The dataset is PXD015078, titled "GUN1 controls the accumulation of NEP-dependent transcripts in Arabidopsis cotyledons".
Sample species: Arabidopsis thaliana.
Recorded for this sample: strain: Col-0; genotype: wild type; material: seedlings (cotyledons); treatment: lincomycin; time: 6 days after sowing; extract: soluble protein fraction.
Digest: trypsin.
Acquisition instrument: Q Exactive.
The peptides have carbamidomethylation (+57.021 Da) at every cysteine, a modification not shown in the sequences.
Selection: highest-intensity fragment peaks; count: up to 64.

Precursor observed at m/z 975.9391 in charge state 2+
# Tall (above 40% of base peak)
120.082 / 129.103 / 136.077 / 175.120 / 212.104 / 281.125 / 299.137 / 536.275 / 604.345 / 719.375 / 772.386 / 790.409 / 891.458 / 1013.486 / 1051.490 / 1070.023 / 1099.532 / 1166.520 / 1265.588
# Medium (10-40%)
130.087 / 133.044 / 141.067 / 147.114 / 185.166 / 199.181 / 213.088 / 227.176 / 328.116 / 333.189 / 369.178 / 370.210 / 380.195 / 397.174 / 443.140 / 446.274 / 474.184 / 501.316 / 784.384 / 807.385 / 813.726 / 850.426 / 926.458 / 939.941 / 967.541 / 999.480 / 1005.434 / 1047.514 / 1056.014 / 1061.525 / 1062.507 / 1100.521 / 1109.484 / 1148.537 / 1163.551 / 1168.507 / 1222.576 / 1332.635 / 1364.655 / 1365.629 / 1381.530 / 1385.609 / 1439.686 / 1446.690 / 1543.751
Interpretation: [-17.0265]-QEGVDPDDVYSQVPYEK
How sure: strong, 90%
Close rivals: nothing close
Mass error: +5.4 ppm
Matched intensity: 18%
Cleavages seen: 6 of 16
Precursor neutral mass: 1949.864 Da
Order not shown by the fragments: Q1-V4, P6-V9, S11-V13, P14-E16
Matched peaks:
536.275,y4
1013.486,y8
129.103,y1-H2O
136.077,imm(Y)
147.114,y1
130.087,y1-NH3
397.174,b4
213.088,a2
369.178,a4
850.426,y7
1439.686,y12